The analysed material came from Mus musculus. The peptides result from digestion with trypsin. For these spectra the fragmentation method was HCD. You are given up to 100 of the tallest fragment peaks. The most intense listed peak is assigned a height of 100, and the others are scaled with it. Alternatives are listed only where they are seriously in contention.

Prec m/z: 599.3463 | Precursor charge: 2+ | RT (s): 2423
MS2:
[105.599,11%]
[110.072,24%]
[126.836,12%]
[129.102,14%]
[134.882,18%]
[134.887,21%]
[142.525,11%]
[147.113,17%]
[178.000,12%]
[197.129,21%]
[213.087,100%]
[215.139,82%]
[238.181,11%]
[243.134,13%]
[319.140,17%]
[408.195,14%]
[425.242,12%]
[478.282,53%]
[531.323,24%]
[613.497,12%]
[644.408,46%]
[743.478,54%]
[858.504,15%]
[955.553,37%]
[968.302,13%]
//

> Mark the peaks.
129.102 y1-H2O, 147.113 y1, 213.087 internal PD, 215.139 a2, 243.134 b2, 425.242 internal LPDV, 478.282 y8^2, 531.323 y4, 644.408 y5, 743.478 y6, 858.504 y7, 955.553 y8

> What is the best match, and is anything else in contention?
ELPDVLERVK (0.99)

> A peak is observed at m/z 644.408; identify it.
Assignment for m/z 644.408: y5, i.e. the last 5 residues (LERVK), charge 1+.

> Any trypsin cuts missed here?
1 in total, after R8.

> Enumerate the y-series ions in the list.
y1, y4, y5, y6, y7 and y8.

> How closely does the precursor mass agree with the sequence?
Error +1.3 ppm vs. calculated m/z 599.3455.